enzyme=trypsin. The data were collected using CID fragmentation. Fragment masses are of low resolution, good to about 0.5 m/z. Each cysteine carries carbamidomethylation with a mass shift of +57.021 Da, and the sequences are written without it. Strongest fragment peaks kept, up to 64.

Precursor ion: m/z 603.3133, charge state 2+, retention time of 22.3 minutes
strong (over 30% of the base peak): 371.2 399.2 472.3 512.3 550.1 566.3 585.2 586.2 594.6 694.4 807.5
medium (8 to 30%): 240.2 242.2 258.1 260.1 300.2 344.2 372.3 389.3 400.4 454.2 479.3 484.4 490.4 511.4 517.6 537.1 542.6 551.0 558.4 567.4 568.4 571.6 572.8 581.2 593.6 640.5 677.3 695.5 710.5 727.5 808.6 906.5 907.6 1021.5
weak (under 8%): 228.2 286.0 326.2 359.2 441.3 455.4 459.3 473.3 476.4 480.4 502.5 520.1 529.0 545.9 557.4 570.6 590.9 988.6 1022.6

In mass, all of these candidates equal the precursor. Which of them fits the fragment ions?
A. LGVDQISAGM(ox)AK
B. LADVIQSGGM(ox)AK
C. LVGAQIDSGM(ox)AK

Candidate B. Matched b and y ions stand at 1 for A, 13 for B and 1 for C.

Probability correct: 99%
Annotated peaks: b3 at 300.2 | a4 at 371.2 | b4 at 399.2 | b4 M+1 at 400.4 | y5 at 479.3 | y5 M+1 at 480.4 | a5 at 484.4 | y10++ at 511.4 | b5 at 512.3 | y6 at 566.3 | y6 M+1 at 567.4 | precursor-H2O++ at 594.6 | b6 at 640.5 | y7-NH3 at 677.3 | y7 at 694.4 | y7 M+1 at 695.5 | b7 at 727.5 | y8 at 807.5 | y8 M+1 at 808.6 | y9 at 906.5 | y9 M+1 at 907.6 | b10 at 988.6 | y10 at 1021.5 | y10 M+1 at 1022.6